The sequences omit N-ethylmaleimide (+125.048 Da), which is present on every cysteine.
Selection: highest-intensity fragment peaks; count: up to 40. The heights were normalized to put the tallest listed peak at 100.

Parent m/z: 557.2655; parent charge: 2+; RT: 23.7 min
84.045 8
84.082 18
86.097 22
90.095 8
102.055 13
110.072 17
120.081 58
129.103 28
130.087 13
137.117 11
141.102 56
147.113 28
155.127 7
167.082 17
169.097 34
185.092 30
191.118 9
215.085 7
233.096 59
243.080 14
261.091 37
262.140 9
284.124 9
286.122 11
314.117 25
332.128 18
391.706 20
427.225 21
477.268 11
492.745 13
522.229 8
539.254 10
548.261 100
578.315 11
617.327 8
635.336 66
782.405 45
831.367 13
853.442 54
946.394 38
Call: EMAFGTSKDK
Confidence: confident, 99%
Close rivals: none in contention
Formula: C47H76N12O17S
Cleavages seen: 8 of 9
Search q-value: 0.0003
Residues whose order the peaks leave open: S7-K8
Assignments: 84.05 is Imm-E-H2O, 84.08 is Imm-K-NH3, 102.06 is a1+, 120.08 is Imm-F, 129.10 is y1-H2O+, 130.09 is y1-NH3+, 147.11 is y1+, 233.10 is a2+, 243.08 is b2-H2O+, 261.09 is b2+, 262.14 is y2+, 314.12 is b3-H2O+, 332.13 is b3+, 391.71 is y7++, 427.23 is y8++, 477.27 is y4+, 492.75 is y9++, 548.26 is prec-H2O++, 578.32 is y5+, 617.33 is y6-H2O+, 635.34 is y6+, 782.41 is y7+, 853.44 is y8+

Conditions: Species sampled: Drosophila melanogaster. The study asks how the E3 ubiquitin ligase Hakai contributes to the m6A mRNA methyltransferase complex in Drosophila S2R+ cells. Proteome analyses compared Hakai-depleted cells with lacZ dsRNA control cells using SILAC forward and reverse label swaps, and label-free proteomes were acquired for control knockdowns. Conditions of this sample: strain: S2R+; material: cells; silac mix: Hakai knockdown (heavy) vs lacZ control knockdown (light), forward. Proteolysis was carried out with trypsin. Run on Q Exactive Plus, fragmented with HCD.